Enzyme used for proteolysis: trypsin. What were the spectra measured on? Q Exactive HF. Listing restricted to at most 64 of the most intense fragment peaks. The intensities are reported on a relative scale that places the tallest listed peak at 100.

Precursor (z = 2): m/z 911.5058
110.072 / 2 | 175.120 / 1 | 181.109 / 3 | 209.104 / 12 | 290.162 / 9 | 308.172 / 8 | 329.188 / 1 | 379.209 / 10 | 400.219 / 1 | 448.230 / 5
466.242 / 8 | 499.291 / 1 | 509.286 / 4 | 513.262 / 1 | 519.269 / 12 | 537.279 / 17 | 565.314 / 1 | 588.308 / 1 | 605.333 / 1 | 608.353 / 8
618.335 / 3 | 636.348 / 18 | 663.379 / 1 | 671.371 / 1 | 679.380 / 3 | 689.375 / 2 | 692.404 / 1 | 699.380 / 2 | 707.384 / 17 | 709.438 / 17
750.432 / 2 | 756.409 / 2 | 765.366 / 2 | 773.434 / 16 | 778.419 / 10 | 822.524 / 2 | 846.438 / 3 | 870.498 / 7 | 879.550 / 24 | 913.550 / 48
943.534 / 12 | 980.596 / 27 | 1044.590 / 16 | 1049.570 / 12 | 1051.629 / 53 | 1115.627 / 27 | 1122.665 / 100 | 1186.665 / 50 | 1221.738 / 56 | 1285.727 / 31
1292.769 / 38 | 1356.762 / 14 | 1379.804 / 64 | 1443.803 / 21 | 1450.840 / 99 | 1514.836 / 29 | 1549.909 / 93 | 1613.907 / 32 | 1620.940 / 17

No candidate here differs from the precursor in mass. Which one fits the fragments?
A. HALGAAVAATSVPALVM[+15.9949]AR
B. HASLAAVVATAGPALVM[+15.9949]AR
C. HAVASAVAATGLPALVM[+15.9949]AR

Option C.

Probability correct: 99%
Fragment matches: 110.07 is Imm-H, 175.12 is y1, 181.11 is a2, 209.10 is b2, 290.16 is b3-H2O, 308.17 is b3, 379.21 is b4, 448.23 is b5-H2O, 466.24 is b5, 509.29 is a6, 519.27 is b6-H2O, 537.28 is b6, 608.35 is a7, 618.34 is b7-H2O, 636.35 is b7, 689.38 is b8-H2O, 707.38 is b8, 709.44 is y7-CH4SO, 750.43 is a9, 756.41 is y7-NH3, 773.43 is y7, 778.42 is b9, 822.52 is y8-CH4SO, 943.53 is y9, 1044.59 is y10, 1049.57 is b12, 1051.63 is y11-CH4SO, 1115.63 is y11, 1122.67 is y12-CH4SO, 1186.67 is y12, 1221.74 is y13-CH4SO, 1285.73 is y13, 1292.77 is y14-CH4SO, 1356.76 is y14, 1379.80 is y15-CH4SO, 1443.80 is y15, 1450.84 is y16-CH4SO, 1514.84 is y16, 1549.91 is y17-CH4SO, 1613.91 is y17, 1620.94 is y18-CH4SO